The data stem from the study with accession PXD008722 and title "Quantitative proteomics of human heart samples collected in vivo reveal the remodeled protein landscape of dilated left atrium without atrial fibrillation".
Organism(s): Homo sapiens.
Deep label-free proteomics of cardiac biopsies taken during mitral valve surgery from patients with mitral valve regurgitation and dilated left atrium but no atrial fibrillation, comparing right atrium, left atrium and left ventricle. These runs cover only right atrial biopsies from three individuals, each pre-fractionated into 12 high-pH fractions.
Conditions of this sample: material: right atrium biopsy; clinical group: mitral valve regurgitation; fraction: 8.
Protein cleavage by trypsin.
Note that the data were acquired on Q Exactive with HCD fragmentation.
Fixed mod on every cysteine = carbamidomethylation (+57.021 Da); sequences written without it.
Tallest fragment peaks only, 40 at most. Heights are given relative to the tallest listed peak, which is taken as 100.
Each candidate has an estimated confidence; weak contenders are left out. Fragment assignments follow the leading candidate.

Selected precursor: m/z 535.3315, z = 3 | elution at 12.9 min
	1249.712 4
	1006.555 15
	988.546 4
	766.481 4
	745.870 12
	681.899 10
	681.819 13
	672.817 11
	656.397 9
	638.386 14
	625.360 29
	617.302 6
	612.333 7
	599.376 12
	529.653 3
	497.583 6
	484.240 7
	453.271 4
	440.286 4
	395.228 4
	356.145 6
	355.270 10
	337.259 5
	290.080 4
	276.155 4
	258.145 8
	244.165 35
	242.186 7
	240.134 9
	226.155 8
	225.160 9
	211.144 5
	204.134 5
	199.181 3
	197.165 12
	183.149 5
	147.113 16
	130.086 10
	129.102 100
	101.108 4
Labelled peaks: y1 = 147.11, y2 = 244.17, y4 = 440.29, y6 = 638.39, y7 = 766.48, y11 = 1249.71, y11++ = 625.36, y12++ = 681.90, b2 = 242.19, b3 = 355.27, y1-H2O = 129.10, y1-NH3 = 130.09, y2-H2O = 226.16, b2-NH3 = 225.16, b3-H2O = 337.26, a1 = 101.11, precursor-NH3+++ = 529.65, int. PEE = 356.15, int. PTPV = 395.23, int. LIPE = 453.27, int. PEEK = 484.24, int. PEEKK = 612.33
Peptide call: KLIPEEKKPTPVPK
Est. probability: 99%
Modifications: none | Formula: C75H130N18O20 | Observed mass: 1602.973 Da | Order taken from the database: K1-L2, P4-K7, P9-T10, P11-V12